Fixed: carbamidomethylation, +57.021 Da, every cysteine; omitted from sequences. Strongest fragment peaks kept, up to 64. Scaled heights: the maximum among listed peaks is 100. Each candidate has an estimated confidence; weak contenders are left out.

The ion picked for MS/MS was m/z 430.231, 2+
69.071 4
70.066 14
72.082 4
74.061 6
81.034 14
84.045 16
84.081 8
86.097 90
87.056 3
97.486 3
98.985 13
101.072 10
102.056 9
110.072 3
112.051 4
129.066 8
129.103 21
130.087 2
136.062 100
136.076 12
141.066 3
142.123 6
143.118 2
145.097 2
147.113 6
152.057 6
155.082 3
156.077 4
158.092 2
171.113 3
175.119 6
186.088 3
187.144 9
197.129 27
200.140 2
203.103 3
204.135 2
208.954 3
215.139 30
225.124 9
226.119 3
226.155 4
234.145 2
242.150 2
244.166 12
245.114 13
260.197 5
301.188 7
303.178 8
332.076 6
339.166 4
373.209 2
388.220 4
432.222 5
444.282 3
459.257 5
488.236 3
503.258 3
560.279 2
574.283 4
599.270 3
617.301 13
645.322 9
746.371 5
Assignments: 86.097 [immonium L/I], 215.139 [b2], 197.129 [b2-18], 129.103 [y1-18], 70.066 [immonium P], 244.166 [y2], 187.144 [a2], 645.322 [y7], 84.081 [immonium K-17], 301.188 [y3], 74.061 [immonium T], 147.113 [y1], 746.371 [y8], 459.257 [y5], 226.155 [y2-18], 574.283 [y6], 388.220 [y4], 130.087 [y1-17]
Top candidate: ITADASGPK - 0.99
Elemental formula: C36H62N10O14
Theoretical neutral mass: 858.4447 Da
Explained intensity: 43%
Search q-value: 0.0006
Precursor neutral mass: 858.447 Da
Cleavage: one end was not made by the enzyme

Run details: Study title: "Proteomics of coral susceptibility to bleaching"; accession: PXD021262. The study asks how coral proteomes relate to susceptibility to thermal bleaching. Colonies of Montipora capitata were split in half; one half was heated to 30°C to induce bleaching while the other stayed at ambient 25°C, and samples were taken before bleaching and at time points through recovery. The sample: organism: Montipora capitata; material: coral tissue and skeletal matrix. The enzyme used for digestion was trypsin. The instrument was Q Exactive, and the fragmentation method was HCD.